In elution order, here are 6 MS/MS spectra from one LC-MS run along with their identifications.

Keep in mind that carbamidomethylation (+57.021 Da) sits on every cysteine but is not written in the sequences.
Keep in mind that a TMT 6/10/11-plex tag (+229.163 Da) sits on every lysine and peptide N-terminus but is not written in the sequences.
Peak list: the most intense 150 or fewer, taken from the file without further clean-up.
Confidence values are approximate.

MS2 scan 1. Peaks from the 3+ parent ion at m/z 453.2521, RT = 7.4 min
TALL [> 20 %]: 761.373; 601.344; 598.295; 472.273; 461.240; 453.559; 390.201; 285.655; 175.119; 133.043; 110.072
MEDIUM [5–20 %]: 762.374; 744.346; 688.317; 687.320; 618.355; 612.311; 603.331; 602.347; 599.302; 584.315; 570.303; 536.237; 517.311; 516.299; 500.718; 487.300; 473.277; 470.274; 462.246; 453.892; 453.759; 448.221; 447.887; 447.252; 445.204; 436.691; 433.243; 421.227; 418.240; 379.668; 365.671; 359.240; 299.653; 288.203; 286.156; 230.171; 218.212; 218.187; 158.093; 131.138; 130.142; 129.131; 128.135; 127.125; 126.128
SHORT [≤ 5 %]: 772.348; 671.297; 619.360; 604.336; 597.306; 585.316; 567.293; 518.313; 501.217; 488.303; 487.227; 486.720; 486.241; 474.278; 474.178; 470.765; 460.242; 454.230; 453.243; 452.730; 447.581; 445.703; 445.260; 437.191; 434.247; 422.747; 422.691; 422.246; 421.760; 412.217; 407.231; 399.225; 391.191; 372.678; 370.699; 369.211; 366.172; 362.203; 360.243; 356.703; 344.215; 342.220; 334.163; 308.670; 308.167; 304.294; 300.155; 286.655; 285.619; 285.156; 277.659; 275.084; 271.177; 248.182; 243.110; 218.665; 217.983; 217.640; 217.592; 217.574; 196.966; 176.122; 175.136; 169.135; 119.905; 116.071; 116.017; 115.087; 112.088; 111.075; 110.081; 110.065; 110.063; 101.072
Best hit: NTASHTVATAR
Confidence: 99%
Elemental formula: C53[13C]4H97N18[15N]O19 | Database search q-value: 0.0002 | Organism: Rattus norvegicus | Measured neutral mass: 1356.734 Da | Residues the ladder does not order: A8-A10
Labelled peaks: {"110.072": "immonium H", "111.075": "immonium H isotope", "112.088": "immonium R-NH3", "126.128": "tag reporter", "127.125": "tag reporter", "128.135": "tag reporter", "129.131": "tag reporter", "130.142": "tag reporter", "131.138": "tag reporter", "158.093": "y1-NH3", "175.119": "y1", "176.122": "y1 isotope", "230.171": "cleaved tag", "344.215": "b1", "369.211": "y7-H2O++", "370.699": "b5++", "412.217": "b6-H2O++", "418.240": "y4", "421.227": "b6++", "445.260": "b2", "447.252": "parent-H2O+++", "516.299": "b3", "517.311": "y5", "518.313": "y5 isotope", "603.331": "b4", "604.336": "b4 isotope", "618.355": "y6", "619.360": "y6 isotope"}

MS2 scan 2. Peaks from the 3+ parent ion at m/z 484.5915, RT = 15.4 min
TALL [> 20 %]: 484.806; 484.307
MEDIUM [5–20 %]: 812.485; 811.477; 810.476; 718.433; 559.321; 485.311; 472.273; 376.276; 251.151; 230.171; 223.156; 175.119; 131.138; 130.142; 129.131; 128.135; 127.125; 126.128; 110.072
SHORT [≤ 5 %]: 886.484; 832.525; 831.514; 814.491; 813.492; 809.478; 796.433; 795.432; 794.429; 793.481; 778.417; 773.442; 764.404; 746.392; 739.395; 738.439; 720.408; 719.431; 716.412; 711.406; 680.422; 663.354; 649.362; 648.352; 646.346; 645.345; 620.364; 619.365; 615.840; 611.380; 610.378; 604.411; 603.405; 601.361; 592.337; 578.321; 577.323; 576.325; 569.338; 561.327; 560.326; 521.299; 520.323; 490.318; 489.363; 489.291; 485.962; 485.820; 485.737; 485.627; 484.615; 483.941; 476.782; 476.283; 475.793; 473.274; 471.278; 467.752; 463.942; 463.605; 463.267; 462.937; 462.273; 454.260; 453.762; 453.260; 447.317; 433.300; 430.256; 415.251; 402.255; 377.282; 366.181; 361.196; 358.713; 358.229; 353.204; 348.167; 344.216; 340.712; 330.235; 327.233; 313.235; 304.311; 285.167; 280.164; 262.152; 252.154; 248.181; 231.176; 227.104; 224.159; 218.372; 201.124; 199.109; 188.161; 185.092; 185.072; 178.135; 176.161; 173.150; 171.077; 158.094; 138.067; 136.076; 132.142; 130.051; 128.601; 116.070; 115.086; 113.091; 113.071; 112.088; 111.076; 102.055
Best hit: TASSSTEPSISR
Confidence: 90%
Elemental formula: C56[13C]4H103N16[15N]O24 | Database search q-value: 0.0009 | Organism: Rattus norvegicus | Measured neutral mass: 1450.753 Da | Residues the ladder does not order: T1-A2, S9-I10
Labelled peaks: {"102.055": "immonium E", "112.088": "immonium R-NH3", "113.091": "immonium R-NH3 isotope", "126.128": "tag reporter", "127.125": "tag reporter", "128.135": "tag reporter", "129.131": "tag reporter", "130.142": "tag reporter", "131.138": "tag reporter", "132.142": "tag reporter isotope", "158.094": "y1-NH3", "175.119": "y1", "230.171": "cleaved tag", "231.176": "cleaved tag isotope", "262.152": "y2", "280.164": "y5++", "402.255": "b2", "462.273": "y4", "471.278": "b3-H2O", "489.291": "b3", "559.321": "y5", "560.326": "y5 isotope", "561.327": "y5 2nd isotope", "576.325": "b4", "577.323": "b4 isotope", "645.345": "b5-H2O", "646.346": "b5-H2O isotope", "663.354": "b5", "746.392": "b6-H2O", "764.404": "b6"}

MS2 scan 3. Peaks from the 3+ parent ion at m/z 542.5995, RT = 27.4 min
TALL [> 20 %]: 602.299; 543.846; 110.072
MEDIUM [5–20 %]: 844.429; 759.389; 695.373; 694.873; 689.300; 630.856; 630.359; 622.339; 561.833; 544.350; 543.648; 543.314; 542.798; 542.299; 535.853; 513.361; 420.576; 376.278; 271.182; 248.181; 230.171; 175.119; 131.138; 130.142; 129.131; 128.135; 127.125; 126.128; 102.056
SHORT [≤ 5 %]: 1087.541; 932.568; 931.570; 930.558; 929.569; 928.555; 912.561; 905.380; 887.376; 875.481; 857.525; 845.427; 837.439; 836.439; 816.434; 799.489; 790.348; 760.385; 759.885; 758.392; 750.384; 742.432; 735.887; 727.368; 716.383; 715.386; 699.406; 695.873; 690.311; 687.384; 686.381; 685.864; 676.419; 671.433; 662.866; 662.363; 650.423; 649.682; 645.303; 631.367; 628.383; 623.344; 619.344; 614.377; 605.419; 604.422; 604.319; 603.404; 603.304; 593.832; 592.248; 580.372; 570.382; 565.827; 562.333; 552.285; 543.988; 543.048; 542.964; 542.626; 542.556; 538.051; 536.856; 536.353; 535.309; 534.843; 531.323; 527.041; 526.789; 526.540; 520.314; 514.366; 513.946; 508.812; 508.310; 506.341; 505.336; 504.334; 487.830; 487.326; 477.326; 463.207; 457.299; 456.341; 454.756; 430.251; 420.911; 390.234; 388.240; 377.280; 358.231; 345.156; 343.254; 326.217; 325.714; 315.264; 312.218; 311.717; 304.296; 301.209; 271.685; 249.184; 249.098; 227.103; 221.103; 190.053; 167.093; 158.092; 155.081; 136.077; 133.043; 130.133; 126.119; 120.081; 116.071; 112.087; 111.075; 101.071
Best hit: SAFSVDTPEQCR
Confidence: 90%
Elemental formula: C65[13C]4H109N18[15N]O24S | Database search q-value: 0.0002 | Organism: Rattus norvegicus | Measured neutral mass: 1624.777 Da | Residues the ladder does not order: S1-A2, Q10-C11
Labelled peaks: {"101.071": "immonium Q", "102.056": "immonium E", "112.087": "immonium R-NH3", "120.081": "immonium F", "126.119": "tag reporter", "126.128": "tag reporter", "127.125": "tag reporter", "128.135": "tag reporter", "129.131": "tag reporter", "130.133": "tag reporter", "130.142": "tag reporter", "131.138": "tag reporter", "133.043": "immonium C(cam)", "158.092": "y1-NH3", "175.119": "y1", "230.171": "cleaved tag", "345.156": "y5++", "388.240": "b2", "463.207": "y3", "535.309": "b3", "592.248": "y4", "604.319": "b4-H2O", "622.339": "b4", "623.344": "b4 isotope", "689.300": "y5", "790.348": "y6", "836.439": "b6", "837.439": "b6 isotope", "887.376": "y7-H2O", "905.380": "y7"}

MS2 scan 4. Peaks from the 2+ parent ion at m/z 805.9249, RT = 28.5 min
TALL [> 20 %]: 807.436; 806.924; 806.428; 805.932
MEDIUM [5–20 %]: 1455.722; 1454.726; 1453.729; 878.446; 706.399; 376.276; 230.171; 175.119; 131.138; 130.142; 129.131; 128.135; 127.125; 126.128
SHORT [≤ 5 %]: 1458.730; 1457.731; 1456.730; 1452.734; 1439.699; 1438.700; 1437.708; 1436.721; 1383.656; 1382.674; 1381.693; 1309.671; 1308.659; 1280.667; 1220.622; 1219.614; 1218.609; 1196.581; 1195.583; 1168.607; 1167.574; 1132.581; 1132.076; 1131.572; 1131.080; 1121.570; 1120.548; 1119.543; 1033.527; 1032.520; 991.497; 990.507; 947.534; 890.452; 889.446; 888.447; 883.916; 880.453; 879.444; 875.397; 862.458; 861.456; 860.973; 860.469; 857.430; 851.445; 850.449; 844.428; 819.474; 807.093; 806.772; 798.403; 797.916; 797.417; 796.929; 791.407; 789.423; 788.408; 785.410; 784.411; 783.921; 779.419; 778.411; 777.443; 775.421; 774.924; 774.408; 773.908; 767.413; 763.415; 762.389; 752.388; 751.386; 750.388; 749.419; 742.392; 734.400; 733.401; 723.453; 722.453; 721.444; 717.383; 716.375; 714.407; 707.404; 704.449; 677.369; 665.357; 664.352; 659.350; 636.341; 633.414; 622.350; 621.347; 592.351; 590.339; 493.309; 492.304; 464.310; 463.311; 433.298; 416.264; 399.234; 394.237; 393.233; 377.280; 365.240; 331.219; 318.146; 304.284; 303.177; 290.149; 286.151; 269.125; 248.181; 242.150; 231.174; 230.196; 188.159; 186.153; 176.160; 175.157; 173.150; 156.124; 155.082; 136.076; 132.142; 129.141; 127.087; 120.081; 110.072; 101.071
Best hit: YVEEQPGYLQR
Confidence: 99%
Elemental formula: C70[13C]4H112N17[15N]O22 | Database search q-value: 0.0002 | Measured neutral mass: 1609.835 Da | Residues the ladder does not order: none
Labelled peaks: {"101.071": "immonium Q", "126.128": "tag reporter", "127.125": "tag reporter", "128.135": "tag reporter", "129.131": "tag reporter", "129.141": "tag reporter", "130.142": "tag reporter", "131.138": "tag reporter", "132.142": "tag reporter isotope", "136.076": "immonium Y", "175.119": "y1", "230.171": "cleaved tag", "231.174": "cleaved tag isotope", "286.151": "y2-NH3", "303.177": "y2", "318.146": "PGY internal", "365.240": "a1", "393.233": "b1", "394.237": "b1 isotope", "399.234": "y3-NH3", "416.264": "y3", "464.310": "a2", "492.304": "b2", "493.309": "b2 isotope", "621.347": "b3", "622.350": "b3 isotope", "636.341": "y5", "716.375": "y6-NH3", "717.383": "y6-NH3 isotope", "733.401": "y6", "734.400": "y6 isotope", "750.388": "b4", "751.386": "b4 isotope", "752.388": "b4 2nd isotope", "797.417": "parent-NH3++", "797.916": "parent-NH3++ isotope", "844.428": "y7-NH3", "850.449": "a5", "851.445": "a5 isotope", "861.456": "y7", "862.458": "y7 isotope", "878.446": "b5", "879.444": "b5 isotope", "880.453": "b5 2nd isotope", "990.507": "y8", "1032.520": "b7", "1033.527": "b7 isotope", "1119.543": "y9", "1120.548": "y9 isotope", "1195.583": "b8", "1196.581": "b8 isotope", "1218.609": "y10", "1219.614": "y10 isotope", "1220.622": "y10 2nd isotope", "1280.667": "a9", "1308.659": "b9", "1309.671": "b9 isotope", "1436.721": "b10"}

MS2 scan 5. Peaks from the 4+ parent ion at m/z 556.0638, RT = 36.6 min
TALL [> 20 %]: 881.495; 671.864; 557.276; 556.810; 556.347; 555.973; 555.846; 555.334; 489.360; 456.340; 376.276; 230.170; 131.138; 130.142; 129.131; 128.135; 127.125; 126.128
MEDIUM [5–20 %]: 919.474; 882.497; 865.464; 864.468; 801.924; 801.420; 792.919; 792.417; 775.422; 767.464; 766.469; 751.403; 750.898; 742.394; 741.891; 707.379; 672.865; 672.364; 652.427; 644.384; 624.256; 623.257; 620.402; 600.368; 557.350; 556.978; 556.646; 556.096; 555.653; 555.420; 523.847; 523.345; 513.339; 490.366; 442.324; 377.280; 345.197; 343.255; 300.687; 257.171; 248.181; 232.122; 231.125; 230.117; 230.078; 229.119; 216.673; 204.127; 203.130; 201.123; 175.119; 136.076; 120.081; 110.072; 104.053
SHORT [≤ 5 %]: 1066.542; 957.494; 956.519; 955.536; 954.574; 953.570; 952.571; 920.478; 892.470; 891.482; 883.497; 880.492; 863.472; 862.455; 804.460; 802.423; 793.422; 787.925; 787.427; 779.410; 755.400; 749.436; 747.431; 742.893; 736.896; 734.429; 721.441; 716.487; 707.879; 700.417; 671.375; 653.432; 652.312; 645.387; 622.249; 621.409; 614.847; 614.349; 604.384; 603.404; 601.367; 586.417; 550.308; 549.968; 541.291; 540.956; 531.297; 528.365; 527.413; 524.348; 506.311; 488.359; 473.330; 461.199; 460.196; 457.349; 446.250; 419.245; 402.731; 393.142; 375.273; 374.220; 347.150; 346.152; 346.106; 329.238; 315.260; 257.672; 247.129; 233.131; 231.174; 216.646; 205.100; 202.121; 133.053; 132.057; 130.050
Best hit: TSILRPGGSEDASTMLK
Confidence: 99%
Elemental formula: C89[13C]8H167N23[15N]2O31S | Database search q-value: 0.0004 | Organism: Rattus norvegicus | Measured neutral mass: 2220.226 Da | Residues the ladder does not order: T1-G8, S9-E10
Labelled peaks: {"104.053": "immonium M", "126.128": "tag reporter", "127.125": "tag reporter", "128.135": "tag reporter", "129.131": "tag reporter", "130.142": "tag reporter", "131.138": "tag reporter", "230.170": "cleaved tag", "231.174": "cleaved tag isotope", "376.276": "y1", "377.280": "y1 isotope", "489.360": "y2", "490.366": "y2 isotope", "506.311": "b8++", "614.349": "b10++", "614.847": "b10++ isotope", "620.402": "y3", "621.409": "y3 isotope", "671.864": "b11++", "672.364": "b11++ isotope", "672.865": "b11++ 2nd isotope", "707.379": "b12++", "707.879": "b12++ isotope", "721.441": "y4", "741.891": "b13-H2O++", "742.394": "b13-H2O++ isotope", "742.893": "b13-H2O++ 2nd isotope", "750.898": "b13++", "751.403": "b13++ isotope", "792.417": "b14-H2O++", "792.919": "b14-H2O++ isotope", "793.422": "b14-H2O++ 2nd isotope", "801.420": "b14++", "801.924": "b14++ isotope", "802.423": "b14++ 2nd isotope"}

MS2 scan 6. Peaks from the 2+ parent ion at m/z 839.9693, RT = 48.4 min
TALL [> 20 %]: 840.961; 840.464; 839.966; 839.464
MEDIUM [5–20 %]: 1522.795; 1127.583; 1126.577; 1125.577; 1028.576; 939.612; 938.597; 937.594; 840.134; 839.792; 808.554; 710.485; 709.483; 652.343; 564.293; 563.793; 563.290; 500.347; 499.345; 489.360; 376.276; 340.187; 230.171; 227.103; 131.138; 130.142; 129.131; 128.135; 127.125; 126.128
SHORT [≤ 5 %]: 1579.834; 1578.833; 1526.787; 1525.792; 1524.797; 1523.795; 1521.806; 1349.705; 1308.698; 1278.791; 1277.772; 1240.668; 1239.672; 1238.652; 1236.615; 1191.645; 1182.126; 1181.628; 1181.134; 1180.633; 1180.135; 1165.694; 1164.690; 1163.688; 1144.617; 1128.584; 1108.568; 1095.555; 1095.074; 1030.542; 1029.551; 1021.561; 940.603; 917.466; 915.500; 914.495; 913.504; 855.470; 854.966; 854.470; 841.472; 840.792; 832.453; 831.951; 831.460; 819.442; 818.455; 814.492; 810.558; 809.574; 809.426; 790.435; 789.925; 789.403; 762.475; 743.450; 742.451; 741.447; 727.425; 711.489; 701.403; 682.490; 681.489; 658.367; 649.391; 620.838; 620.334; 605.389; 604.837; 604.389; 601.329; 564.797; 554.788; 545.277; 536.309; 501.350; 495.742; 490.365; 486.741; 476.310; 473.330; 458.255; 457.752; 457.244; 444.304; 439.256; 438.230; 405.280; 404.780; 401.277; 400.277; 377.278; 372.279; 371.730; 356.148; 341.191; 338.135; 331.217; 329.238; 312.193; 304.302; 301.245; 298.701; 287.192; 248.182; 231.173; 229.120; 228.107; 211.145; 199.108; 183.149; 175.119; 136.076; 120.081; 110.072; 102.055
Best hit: GEELMQILCK
Confidence: 90%
Elemental formula: C67[13C]8H129N15[15N]2O21S2 | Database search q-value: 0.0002 | Organism: Rattus norvegicus | Measured neutral mass: 1677.924 Da | Residues the ladder does not order: none
Labelled peaks: {"102.055": "immonium E", "126.128": "tag reporter", "127.125": "tag reporter", "128.135": "tag reporter", "129.131": "tag reporter", "130.142": "tag reporter", "131.138": "tag reporter", "230.171": "cleaved tag", "231.173": "cleaved tag isotope", "287.192": "b1", "376.276": "y1", "377.278": "y1 isotope", "536.309": "y2", "545.277": "b3", "649.391": "y3", "658.367": "b4", "762.475": "y4", "789.403": "b5", "831.460": "parent-NH3++", "839.966": "parent++", "917.466": "b6", "1030.542": "b7"}

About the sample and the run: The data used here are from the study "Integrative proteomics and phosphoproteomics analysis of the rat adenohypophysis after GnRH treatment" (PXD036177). The sample under study is from Rattus norvegicus. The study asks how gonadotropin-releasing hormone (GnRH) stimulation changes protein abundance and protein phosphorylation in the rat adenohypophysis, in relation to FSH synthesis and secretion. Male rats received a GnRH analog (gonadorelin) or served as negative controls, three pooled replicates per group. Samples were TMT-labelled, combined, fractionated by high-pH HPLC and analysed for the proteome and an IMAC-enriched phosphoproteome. For digestion, trypsin was used. Precursors were fragmented using HCD; instrument: Q Exactive HF.